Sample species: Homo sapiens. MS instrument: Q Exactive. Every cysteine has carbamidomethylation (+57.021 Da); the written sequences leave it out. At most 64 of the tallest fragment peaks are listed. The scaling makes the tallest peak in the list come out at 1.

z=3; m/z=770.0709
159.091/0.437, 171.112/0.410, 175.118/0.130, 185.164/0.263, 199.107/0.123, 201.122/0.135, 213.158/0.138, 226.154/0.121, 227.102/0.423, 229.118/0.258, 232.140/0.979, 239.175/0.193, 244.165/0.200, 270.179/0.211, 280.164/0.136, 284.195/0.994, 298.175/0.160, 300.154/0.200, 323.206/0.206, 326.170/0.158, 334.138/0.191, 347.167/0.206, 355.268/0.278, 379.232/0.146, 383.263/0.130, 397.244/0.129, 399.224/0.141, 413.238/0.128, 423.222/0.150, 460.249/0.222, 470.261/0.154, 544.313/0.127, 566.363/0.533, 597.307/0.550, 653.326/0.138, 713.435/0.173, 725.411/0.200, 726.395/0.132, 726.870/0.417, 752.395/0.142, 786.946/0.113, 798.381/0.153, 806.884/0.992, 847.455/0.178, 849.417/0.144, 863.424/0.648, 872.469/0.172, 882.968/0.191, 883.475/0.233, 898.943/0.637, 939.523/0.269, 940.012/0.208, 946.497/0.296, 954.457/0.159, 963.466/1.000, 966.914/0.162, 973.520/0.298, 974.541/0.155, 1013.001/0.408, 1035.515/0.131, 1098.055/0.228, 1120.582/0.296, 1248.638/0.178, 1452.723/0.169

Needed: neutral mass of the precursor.
2307.191 Da. Working: subtract the proton mass 1.00728 from the m/z, then multiply by 3.

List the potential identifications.
IGLVEALCGFQFTFKHLDGR
Estimated confidence: 0.99
Lower-ranked matches: -

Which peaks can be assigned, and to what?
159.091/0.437 none, 171.112/0.410 b2+, 175.118/0.130 y1+, 185.164/0.263 internal-LV-CO, 199.107/0.123 none, 201.122/0.135 internal-VE-CO, 213.158/0.138 internal-LV, 226.154/0.121 none, 227.102/0.423 none, 229.118/0.258 internal-VE, 232.140/0.979 y2+, 239.175/0.193 none, 244.165/0.200 none, 270.179/0.211 internal-GLV, 280.164/0.136 none, 284.195/0.994 b3+, 298.175/0.160 none, 300.154/0.200 internal-VEA, 323.206/0.206 none, 326.170/0.158 none, 334.138/0.191 none, 347.167/0.206 y3+, 355.268/0.278 a4+, 379.232/0.146 none, 383.263/0.130 b4+, 397.244/0.129 none, 399.224/0.141 internal-GLVE, 413.238/0.128 internal-LVEA, 423.222/0.150 none, 460.249/0.222 y4+, 470.261/0.154 none, 544.313/0.127 none, 566.363/0.533 none, 597.307/0.550 y5+, 653.326/0.138 none, 713.435/0.173 none, 725.411/0.200 none, 726.395/0.132 none, 726.870/0.417 y12++, 752.395/0.142 none, 786.946/0.113 none, 798.381/0.153 none, 806.884/0.992 y13++, 847.455/0.178 none, 849.417/0.144 none, 863.424/0.648 y14++, 872.469/0.172 y7+, 882.968/0.191 none, 883.475/0.233 none, 898.943/0.637 y15++, 939.523/0.269 none, 940.012/0.208 none, 946.497/0.296 none, 954.457/0.159 y16-H2O++, 963.466/1.000 y16++, 966.914/0.162 none, 973.520/0.298 y8+, 974.541/0.155 none, 1013.001/0.408 y17++, 1035.515/0.131 none, 1098.055/0.228 y19++, 1120.582/0.296 y9+, 1248.638/0.178 y10+, 1452.723/0.169 y12+

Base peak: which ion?
The ion y16++ accounts for m/z 963.466: the last 16 residues (EALCGFQFTFKHLDGR), charge 2+.

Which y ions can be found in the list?
y1, y2, y3, y4, y5, y7, y8, y9, y10, y12, y13, y14, y15, y16, y17 and y19.

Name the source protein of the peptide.
DnaJ homolog subfamily A member 2 (DNAJA2, O60884), residues 273 to 292.

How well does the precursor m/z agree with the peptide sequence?
The error is +3.2 ppm relative to the theoretical m/z of 770.0684.